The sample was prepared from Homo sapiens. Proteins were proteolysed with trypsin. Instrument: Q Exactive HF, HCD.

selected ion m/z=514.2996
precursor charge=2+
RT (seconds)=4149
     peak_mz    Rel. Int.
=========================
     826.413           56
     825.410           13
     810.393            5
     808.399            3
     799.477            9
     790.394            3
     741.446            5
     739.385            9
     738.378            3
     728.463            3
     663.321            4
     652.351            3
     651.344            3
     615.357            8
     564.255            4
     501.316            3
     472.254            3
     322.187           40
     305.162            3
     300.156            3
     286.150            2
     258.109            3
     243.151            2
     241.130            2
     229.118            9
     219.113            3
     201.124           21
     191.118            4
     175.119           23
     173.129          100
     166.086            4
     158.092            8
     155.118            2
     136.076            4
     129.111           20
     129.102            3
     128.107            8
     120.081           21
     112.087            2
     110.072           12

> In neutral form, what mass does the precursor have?
1026.585 Da. Working: subtract the proton mass 1.00728 from the m/z, then multiply by 2.

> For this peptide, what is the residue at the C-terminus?
The residue is arginine (R).

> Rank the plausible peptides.
VEALNAAALR
Reliability: confident, 99%

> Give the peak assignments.
175.119 is y1 | 201.124 is a2 | 799.477 is y8 | 229.118 is b2 | 615.357 is y6 | 158.092 is y1-NH3 | 300.156 is b3 | 501.316 is y5 | 651.344 is b7-H2O | 112.087 is imm. R-NH3

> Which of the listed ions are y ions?
y1, y5, y6 and y8.

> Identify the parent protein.
Spectrin beta chain, non-erythrocytic 4 (SPTBN4, Q9H254), residues 591 to 600.

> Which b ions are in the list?
b2 and b3.

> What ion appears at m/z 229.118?
At m/z 229.118 the ion is b2, which denotes the first 2 residues (VE), charge 1+.